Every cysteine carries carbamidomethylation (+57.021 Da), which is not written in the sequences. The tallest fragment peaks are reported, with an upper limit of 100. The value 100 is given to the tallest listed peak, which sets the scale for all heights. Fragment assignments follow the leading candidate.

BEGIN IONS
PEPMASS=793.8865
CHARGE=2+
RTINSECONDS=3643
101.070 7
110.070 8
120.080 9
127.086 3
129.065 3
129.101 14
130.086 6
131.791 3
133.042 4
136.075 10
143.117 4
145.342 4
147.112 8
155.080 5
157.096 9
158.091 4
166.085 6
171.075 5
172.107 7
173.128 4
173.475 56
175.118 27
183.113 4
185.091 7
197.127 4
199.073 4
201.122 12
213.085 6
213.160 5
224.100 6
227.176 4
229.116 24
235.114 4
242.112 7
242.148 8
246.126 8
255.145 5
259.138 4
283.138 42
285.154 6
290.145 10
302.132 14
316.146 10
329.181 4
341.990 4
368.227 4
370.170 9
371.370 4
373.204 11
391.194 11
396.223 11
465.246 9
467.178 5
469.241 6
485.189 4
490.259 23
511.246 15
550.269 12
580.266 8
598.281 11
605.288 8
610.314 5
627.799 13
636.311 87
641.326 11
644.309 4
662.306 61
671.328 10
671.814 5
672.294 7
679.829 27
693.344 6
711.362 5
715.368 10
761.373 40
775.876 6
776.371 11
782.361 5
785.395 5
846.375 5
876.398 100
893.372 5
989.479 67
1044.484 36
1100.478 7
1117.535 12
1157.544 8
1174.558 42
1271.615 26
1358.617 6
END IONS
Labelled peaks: 101.070 -> immonium Q, 127.086 -> internal PG-CO, 129.101 -> internal VG-CO, 155.080 -> internal PG, 157.096 -> internal VG, 158.091 -> y1-NH3, 175.118 -> y1, 185.091 -> internal SP, 201.122 -> a2, 224.100 -> internal SPG-H2O, 229.116 -> b2, 242.112 -> internal SPG, 242.148 -> internal QI, 283.138 -> internal PGQ, 290.145 -> y2, 316.146 -> b3, 370.170 -> internal SPGQ, 391.194 -> y3, 396.223 -> internal PGQI, 490.259 -> y4, 511.246 -> internal PGQID, 550.269 -> y10-H2O++, 580.266 -> b6-H2O, 598.281 -> b6, 605.288 -> y5, 610.314 -> internal PGQIDV, 627.799 -> y12-NH3++, 636.311 -> y12++, 662.306 -> y6, 679.829 -> y13++, 693.344 -> b7-H2O, 711.362 -> b7, 761.373 -> y7, 876.398 -> y8, 989.479 -> y9, 1117.535 -> y10, 1157.544 -> y11-NH3, 1174.558 -> y11, 1271.615 -> y12
Ranking:
  IDSPGQIDVGDVTDR (prob. 99%)
Modified residues: none; Calculated mass: 1585.7584 Da; Precursor mass error: +0.0 ppm; Matched intensity: 68%; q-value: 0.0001; Residues the ladder does not order: I1-D2

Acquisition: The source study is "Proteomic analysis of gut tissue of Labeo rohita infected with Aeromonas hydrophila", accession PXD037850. Taxon: Labeo rohita. Conditions of this sample: material: intestine tissue; treatment: vehicle (PBS injection); time: 48 hours post infection. The enzyme used for digestion was trypsin. Instrument: Orbitrap Fusion (fragmentation by HCD).